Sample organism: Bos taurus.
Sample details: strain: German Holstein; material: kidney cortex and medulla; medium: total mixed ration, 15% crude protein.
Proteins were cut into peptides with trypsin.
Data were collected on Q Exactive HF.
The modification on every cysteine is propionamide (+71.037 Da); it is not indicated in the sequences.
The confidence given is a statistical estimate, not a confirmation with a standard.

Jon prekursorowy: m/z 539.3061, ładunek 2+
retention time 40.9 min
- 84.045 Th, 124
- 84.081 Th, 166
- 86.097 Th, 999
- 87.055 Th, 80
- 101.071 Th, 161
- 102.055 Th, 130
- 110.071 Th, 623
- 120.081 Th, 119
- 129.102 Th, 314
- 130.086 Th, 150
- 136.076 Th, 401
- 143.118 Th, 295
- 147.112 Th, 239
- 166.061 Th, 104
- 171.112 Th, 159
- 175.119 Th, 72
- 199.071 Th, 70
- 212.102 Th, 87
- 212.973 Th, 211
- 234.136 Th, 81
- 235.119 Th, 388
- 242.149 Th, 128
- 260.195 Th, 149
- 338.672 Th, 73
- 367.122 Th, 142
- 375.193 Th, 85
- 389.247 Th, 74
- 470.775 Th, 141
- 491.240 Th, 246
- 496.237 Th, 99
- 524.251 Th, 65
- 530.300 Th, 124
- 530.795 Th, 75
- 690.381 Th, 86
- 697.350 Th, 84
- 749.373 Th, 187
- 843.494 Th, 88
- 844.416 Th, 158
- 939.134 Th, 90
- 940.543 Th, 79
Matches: {"HPNVIQELK": "very high, 99%"}
Molecular formula: C48H80N14O14; Theoretical neutral mass: 1076.5978 Da; Precursor mass error: -0.2 ppm; Explained intensity: 59%; Bonds covered: 4 of 8; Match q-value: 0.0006; Measured neutral mass: 1076.598 Da; Stretches of unproven order: N3-E7
Peak labels: 84.045 = E-H2O immonium | 84.081 = K-NH3 immonium | 86.097 = L/I immonium | 87.055 = N immonium | 101.071 = Q immonium | 102.055 = E immonium | 110.071 = H immonium | 129.102 = y_1-H2O | 130.086 = y_1-NH3 | 147.112 = y_1 | 212.102 = int PN | 235.119 = b_2 | 242.149 = int IQ | 260.195 = y_2 | 470.775 = y_8²⁺ | 530.300 = precursor-H2O²⁺ | 530.795 = precursor-NH3²⁺ | 843.494 = y_7 | 940.543 = y_8